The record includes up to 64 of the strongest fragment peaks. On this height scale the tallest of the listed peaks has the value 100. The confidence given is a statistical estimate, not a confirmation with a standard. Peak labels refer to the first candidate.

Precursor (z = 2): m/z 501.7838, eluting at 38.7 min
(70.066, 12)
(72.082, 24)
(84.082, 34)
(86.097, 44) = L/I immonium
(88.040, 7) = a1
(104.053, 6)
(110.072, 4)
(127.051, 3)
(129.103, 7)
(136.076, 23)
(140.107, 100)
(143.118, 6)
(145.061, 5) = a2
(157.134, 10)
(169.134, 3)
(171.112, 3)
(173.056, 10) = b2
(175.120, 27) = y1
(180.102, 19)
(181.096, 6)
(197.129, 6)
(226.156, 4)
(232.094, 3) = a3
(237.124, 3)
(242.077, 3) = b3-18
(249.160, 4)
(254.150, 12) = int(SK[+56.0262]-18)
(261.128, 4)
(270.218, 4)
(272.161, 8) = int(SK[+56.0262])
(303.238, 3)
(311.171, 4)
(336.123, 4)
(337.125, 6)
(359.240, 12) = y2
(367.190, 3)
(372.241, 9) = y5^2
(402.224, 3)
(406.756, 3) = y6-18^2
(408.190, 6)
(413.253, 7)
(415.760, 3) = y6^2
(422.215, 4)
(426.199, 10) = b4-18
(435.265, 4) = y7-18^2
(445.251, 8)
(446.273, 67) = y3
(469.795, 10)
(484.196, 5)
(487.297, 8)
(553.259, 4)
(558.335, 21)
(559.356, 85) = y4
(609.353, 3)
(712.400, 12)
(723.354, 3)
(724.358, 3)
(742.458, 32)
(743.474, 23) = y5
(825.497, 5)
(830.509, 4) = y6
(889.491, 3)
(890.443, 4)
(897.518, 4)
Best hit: DGSK[+56.0262]LSK[+56.0262]R [0.90]
Formula: C42H75N13O15
Calculated monoisotopic mass: 1001.5506 Da
Mass error: +2.5 ppm
Protein: Nondiscriminating glutamyl-tRNA synthetase EARS2, mitochondrial (EARS2, Q5JPH6)
Location: 281-288
Organism: Homo sapiens
Neutral mass: 1001.553 Da

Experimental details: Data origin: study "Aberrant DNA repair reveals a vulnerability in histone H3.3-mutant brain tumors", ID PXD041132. The biological material was derived from Homo sapiens. The sample: strain: U2OS; material: cells (histone gel bands from total extract). Enzymatic digestion was performed using trypsin. Mass spectrometer Q Exactive HF, fragmentation HCD.